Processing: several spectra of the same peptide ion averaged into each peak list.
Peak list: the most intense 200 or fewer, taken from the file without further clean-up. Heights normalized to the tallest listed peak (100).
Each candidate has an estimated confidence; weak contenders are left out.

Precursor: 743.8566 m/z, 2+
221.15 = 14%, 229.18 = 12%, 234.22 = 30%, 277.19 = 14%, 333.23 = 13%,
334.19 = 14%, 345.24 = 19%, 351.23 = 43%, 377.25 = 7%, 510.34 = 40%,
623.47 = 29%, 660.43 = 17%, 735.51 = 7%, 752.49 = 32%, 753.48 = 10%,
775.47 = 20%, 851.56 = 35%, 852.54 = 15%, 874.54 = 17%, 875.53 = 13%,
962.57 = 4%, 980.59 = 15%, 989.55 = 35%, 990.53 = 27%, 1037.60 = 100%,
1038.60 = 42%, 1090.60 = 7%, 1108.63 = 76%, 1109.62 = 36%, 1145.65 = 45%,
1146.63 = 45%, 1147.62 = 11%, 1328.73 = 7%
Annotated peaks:
- 234.22: y2
- 345.24: y3-H2O
- 351.23: a4
- 510.34: y4
- 623.47: y5
- 752.49: y6
- 753.48: y6 M+1
- 851.56: y7
- 852.54: y7 M+1
- 962.57: y8-H2O
- 980.59: y8
- 1037.60: y9
- 1038.60: y9 M+1
- 1090.60: y10-H2O
- 1108.63: y10
- 1109.62: y10 M+1
- 1328.73: y12
Peptide matches:
1. ASGYAGEVELFESK	0.99
Cleavages seen: 9 of 13

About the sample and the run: Sample origin: Zea mays. Ions fragmented via HCD. Expect fragment mass errors of up to 0.5 m/z.